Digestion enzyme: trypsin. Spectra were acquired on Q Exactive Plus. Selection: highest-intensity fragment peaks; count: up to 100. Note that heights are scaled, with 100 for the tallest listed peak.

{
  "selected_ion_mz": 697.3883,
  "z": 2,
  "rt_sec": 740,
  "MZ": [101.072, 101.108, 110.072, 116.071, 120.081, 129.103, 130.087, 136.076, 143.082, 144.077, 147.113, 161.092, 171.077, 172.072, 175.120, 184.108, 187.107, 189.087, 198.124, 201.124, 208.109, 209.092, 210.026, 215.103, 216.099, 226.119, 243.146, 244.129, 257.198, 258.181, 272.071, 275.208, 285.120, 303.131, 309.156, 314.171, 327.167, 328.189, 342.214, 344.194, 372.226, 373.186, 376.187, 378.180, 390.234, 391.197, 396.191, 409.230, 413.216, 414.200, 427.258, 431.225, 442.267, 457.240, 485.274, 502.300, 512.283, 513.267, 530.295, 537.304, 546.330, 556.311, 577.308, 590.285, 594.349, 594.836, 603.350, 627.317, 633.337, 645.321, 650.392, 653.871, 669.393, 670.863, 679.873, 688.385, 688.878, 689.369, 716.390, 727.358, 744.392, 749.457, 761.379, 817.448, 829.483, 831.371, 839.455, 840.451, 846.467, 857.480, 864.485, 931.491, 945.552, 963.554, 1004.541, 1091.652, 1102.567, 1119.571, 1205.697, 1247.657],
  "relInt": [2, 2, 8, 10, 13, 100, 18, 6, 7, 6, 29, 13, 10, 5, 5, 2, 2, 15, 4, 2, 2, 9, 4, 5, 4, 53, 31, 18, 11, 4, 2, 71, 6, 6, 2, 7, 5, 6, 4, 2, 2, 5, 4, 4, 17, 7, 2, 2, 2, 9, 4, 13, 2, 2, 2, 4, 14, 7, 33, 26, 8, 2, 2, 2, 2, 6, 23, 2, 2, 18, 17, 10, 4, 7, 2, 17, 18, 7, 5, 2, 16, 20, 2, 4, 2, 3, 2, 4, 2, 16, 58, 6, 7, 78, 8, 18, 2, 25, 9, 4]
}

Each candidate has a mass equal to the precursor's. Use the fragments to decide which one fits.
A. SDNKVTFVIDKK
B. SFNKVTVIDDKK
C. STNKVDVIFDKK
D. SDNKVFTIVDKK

C, sequence STNKVDVIFDKK.

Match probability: 99%
Peak labels: 147.113 = y1, 275.208 = y2, 390.234 = y3, 537.304 = y4, 650.392 = y5, 749.457 = y6, 864.485 = y7, 963.554 = y8, 1091.652 = y9, 546.330 = y9²⁺, 1205.697 = y10, 603.350 = y10²⁺, 653.871 = y11²⁺, 189.087 = b2, 303.131 = b3, 431.225 = b4, 530.295 = b5, 645.321 = b6, 744.392 = b7, 857.480 = b8, 1004.541 = b9, 1119.571 = b10, 1247.657 = b11, 129.103 = y1-H2O, 130.087 = y1-NH3, 257.198 = y2-H2O, 258.181 = y2-NH3, 372.226 = y3-H2O, 846.467 = y7-H2O, 594.349 = y10-H2O²⁺, 594.836 = y10-NH3²⁺, 171.077 = b2-H2O, 285.120 = b3-H2O, 413.216 = b4-H2O, 414.200 = b4-NH3, 512.283 = b5-H2O, 513.267 = b5-NH3, 627.317 = b6-H2O, 727.358 = b7-NH3, 840.451 = b8-NH3, 161.092 = a2, 502.300 = a5, 716.390 = a7, 829.483 = a8, 688.385 = p-H2O²⁺, 688.878 = p-NH3²⁺, 187.107 = VD-CO internal, 215.103 = VD internal, 216.099 = TN internal, 243.146 = NK internal, 244.129 = DK internal, 314.171 = VDV internal, 328.189 = DVI internal, 342.214 = NKV internal, 344.194 = TNK internal, 376.187 = IFD internal, 391.197 = FDK internal, 427.258 = VDVI internal, 442.267 = KVDV internal, 457.240 = NKVD internal, 101.108 = imm. K, 120.081 = imm. F